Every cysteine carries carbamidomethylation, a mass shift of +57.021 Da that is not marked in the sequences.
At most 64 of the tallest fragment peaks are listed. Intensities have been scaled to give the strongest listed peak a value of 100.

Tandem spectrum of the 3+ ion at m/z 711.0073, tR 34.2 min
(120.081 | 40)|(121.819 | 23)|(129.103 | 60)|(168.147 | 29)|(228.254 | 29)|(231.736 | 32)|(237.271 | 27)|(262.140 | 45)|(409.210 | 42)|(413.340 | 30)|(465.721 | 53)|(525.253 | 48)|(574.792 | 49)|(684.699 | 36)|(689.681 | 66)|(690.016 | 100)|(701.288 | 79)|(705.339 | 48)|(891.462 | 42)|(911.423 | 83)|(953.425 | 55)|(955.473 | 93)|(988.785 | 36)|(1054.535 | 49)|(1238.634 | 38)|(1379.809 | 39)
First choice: NREDGEKTFVAQM(ox)TVFDK
ID confidence: very likely
Alternative assignments: none close
Modifications: oxidation on M13
Elemental formula: C91H143N25O32S
Mass error: -2.4 ppm
Protein: Polycomb protein SUZ12 (SUZ12, Q15022)
Location: 287-304
Stretches of unproven order: N1-E6, K7-T8, A11-V15, D17-K18
Peak annotations: 120.081 imm(F), 129.103 y1-H2O, 262.140 y2, 409.210 y3, 465.721 b8^2+, 689.681 p-CH4SO^3+, 690.016 p-CH4SO^3+ 13C, 701.288 b6, 705.339 p-NH3^3+, 891.462 y8-CH4SO, 955.473 y8, 1054.535 y9

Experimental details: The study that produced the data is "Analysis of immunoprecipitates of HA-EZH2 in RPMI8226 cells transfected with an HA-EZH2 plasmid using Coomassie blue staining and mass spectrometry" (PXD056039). In terms of species, the sample is from Homo sapiens. Sample details: strain: RPMI8226; material: myeloma cell line immunoprecipitate; genotype: transfected with HA-EZH2 plasmid; treatment: anti-HA immunoprecipitation (bait HA-EZH2); extract: anti-HA immunoprecipitate, SDS-PAGE gel band, trypsin digest. Digestion protease: trypsin. Instrument = LTQ Orbitrap; fragmentation = HCD.